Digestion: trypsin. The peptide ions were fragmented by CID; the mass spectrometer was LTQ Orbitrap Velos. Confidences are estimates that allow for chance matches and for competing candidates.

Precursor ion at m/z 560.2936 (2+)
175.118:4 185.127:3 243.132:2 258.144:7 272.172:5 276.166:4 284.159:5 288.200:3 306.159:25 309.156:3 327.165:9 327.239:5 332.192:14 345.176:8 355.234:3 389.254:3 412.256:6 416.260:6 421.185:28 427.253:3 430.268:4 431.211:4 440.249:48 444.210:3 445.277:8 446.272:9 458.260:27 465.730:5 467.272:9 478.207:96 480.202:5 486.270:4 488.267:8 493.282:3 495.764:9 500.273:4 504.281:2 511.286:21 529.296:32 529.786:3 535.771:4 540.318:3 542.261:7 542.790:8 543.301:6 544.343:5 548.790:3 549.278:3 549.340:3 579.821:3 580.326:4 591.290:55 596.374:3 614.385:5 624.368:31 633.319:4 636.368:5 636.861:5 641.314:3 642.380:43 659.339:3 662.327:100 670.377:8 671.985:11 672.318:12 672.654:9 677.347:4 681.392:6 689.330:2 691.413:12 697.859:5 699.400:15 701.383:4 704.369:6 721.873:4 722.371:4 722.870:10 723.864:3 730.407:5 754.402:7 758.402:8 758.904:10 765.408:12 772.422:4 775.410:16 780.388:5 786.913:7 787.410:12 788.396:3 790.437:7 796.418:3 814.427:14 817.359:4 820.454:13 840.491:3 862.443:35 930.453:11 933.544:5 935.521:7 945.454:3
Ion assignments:
m/z 175.118: y1
m/z 306.159: y2
m/z 421.185: y3
m/z 478.207: y4
m/z 591.290: y5
m/z 662.327: y6
m/z 775.410: y7
m/z 862.443: y8
m/z 488.267: y9²⁺
m/z 258.144: b3
m/z 345.176: b4
m/z 458.260: b5
m/z 529.296: b6
m/z 642.380: b7
m/z 699.400: b8
m/z 814.427: b9
m/z 327.165: b4-H2O
m/z 440.249: b5-H2O
m/z 511.286: b6-H2O
m/z 624.368: b7-H2O
m/z 681.392: b8-H2O
m/z 796.418: b9-H2O
m/z 430.268: a5
m/z 614.385: a7
m/z 185.127: internal IA
m/z 355.234: internal IAIG
Leading candidate: SGLSIAIGDMR (prob. 50%) or SGISIAIGDMR (prob. 50%)
These differ only by I and L, which have the same mass.